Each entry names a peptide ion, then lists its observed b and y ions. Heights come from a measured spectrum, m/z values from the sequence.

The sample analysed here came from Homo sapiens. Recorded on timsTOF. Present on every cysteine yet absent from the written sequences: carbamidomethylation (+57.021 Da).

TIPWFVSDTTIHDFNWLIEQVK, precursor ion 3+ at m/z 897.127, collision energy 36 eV
503.282 | 73% [y4]
729.451 | 54% [y6]
744.408 | 63% [b6]
821.933 | 82% [y13++]
872.457 | 80% [y14++]
929.970 | 64% [y15++]
973.486 | 92% [y16++]
1023.021 | 76% [y17++]
1037.507 | 81% [b17++]
1047.515 | 48% [b9]
1096.555 | 100% [y18++]
1238.121 | 52% [y20++]

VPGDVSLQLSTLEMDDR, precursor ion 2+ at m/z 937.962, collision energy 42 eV
290.146 | 40% [y2]
369.177 | 100% [b4]
405.173 | 42% [y3]
468.245 | 21% [b5]
536.213 | 77% [y4]
555.277 | 62% [b6]
665.256 | 38% [y5]
668.361 | 60% [b7]
796.420 | 79% [b8]
879.388 | 37% [y7]
909.504 | 51% [b9]
966.420 | 39% [y8]
1079.504 | 33% [y9]
1097.584 | 23% [b11]
1207.562 | 23% [y10]
1210.668 | 26% [b12]
1407.678 | 22% [y12]

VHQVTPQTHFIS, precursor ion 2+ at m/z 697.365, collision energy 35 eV
237.135 | 41% [b2]
365.193 | 44% [b3]
366.202 | 34% [y3]
464.262 | 68% [b4]
503.261 | 43% [y4]
565.309 | 100% [b5]
604.309 | 46% [y5]
662.362 | 30% [b6]
829.420 | 75% [y7]
930.468 | 23% [y8]
1028.527 | 64% [b9]
1029.536 | 71% [y9]
1157.595 | 71% [y10]

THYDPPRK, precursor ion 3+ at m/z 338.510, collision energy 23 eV
249.163 | 73% [y4++]
388.208 | 100% [y6++]
400.267 | 39% [y3]
402.177 | 52% [b3]
497.319 | 36% [y4]
517.204 | 63% [b4]
612.346 | 25% [y5]
775.410 | 57% [y6]

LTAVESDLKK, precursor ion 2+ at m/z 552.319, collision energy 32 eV
275.208 | 21% [y2]
286.176 | 41% [b3]
385.245 | 31% [b4]
388.292 | 44% [y3]
503.319 | 17% [y4]
514.287 | 45% [b5]
590.351 | 32% [y5]
601.319 | 18% [b6]
716.346 | 37% [b7]
719.393 | 42% [y6]
818.462 | 83% [y7]
829.430 | 31% [b8]
889.499 | 100% [y8]
990.547 | 26% [y9]